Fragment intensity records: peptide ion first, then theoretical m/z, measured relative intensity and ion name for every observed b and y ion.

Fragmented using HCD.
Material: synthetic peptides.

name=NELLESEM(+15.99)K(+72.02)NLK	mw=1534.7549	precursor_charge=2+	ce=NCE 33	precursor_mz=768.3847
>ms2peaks
244.09 Th, 100 b2
357.18 Th, 97 b3
1066.51 Th, 48 y8
1179.59 Th, 39 y9
937.47 Th, 29 y7
147.11 Th, 21 y1
1292.68 Th, 15 y10
470.26 Th, 11 b4
850.43 Th, 7 y6
374.24 Th, 7 y3
721.39 Th, 7 y5
260.20 Th, 6 y2

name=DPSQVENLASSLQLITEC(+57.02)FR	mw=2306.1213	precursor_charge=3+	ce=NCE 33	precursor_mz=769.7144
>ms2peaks
712.31 Th, 100 y5
825.39 Th, 89 y6
938.48 Th, 71 y7
1066.54 Th, 50 y8
883.42 Th, 46 b8
770.33 Th, 36 b7
611.26 Th, 28 y4
482.22 Th, 27 y3
954.45 Th, 24 b9
527.25 Th, 18 b5
175.12 Th, 17 y1
656.29 Th, 12 b6
940.48 Th, 11 y16 2+
428.18 Th, 11 b4
322.19 Th, 8 y2
1041.48 Th, 8 b10
1353.68 Th, 7 y11
213.09 Th, 6 b2
1128.52 Th, 6 b11
1179.62 Th, 5 y9
1241.60 Th, 4 b12
300.12 Th, 4 b3
1266.65 Th, 4 y10
1369.66 Th, 2 b13

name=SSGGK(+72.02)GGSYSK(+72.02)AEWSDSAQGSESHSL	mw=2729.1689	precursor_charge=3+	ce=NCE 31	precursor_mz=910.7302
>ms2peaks
1204.51 Th, 100 y12
110.07 Th, 67 imm. H
716.32 Th, 62 y7
1117.48 Th, 59 y11
659.30 Th, 38 y6
844.38 Th, 38 y8
853.37 Th, 36 b9
489.23 Th, 24 b5
356.19 Th, 23 y3
915.42 Th, 23 y9
443.22 Th, 23 y4
1340.60 Th, 18 b13
939.41 Th, 17 y17 2+
1140.52 Th, 16 b11
603.27 Th, 15 b7
602.76 Th, 14 y12 2+
1390.59 Th, 14 y13
458.21 Th, 13 y9 2+
289.11 Th, 12 b4
690.31 Th, 11 b8
1144.48 Th, 9 b22 2+
330.15 Th, 8 y6 2+
1121.48 Th, 8 y21 2+
175.07 Th, 7 b2
1519.63 Th, 6 y14
572.27 Th, 5 y5
1211.55 Th, 4 b12
427.19 Th, 3 b9 2+

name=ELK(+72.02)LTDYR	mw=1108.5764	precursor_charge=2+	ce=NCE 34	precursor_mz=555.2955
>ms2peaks
338.18 Th, 100 y2
667.34 Th, 66 y5
554.26 Th, 45 y4
867.46 Th, 29 y6
175.12 Th, 18 y1
443.25 Th, 11 b3
453.21 Th, 10 y3
434.23 Th, 4 y6 2+
243.13 Th, 2 b2

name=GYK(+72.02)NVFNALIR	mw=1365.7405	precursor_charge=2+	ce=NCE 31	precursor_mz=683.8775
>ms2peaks
946.55 Th, 100 y8
733.44 Th, 77 y6
175.12 Th, 54 y1
832.50 Th, 44 y7
421.21 Th, 41 b3
586.37 Th, 28 y5
221.09 Th, 24 b2
472.32 Th, 16 y4
401.29 Th, 13 y3
573.84 Th, 13 y9 2+
634.32 Th, 7 b5
288.20 Th, 6 y2
1146.66 Th, 3 y9
535.25 Th, 2 b4
1079.55 Th, 1 b9
655.37 Th, 1 y10 2+

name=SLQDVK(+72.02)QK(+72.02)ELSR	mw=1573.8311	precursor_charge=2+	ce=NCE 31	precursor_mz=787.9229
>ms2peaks
1032.57 Th, 100 y7
175.12 Th, 52 y1
262.15 Th, 50 y2
832.45 Th, 48 y6
1246.66 Th, 44 y9
201.12 Th, 41 b2
704.39 Th, 37 y5
444.21 Th, 31 b4
504.28 Th, 30 y4
375.24 Th, 27 y3
1131.64 Th, 26 y8
543.28 Th, 20 b5
744.41 Th, 17 y11 2+
329.18 Th, 16 b3
1374.72 Th, 12 y10
743.39 Th, 9 b6
566.32 Th, 7 y8 2+
871.45 Th, 5 b7
687.86 Th, 5 y10 2+
516.79 Th, 5 y7 2+
700.87 Th, 3 b11 2+
1071.57 Th, 3 b8
416.73 Th, 1 y6 2+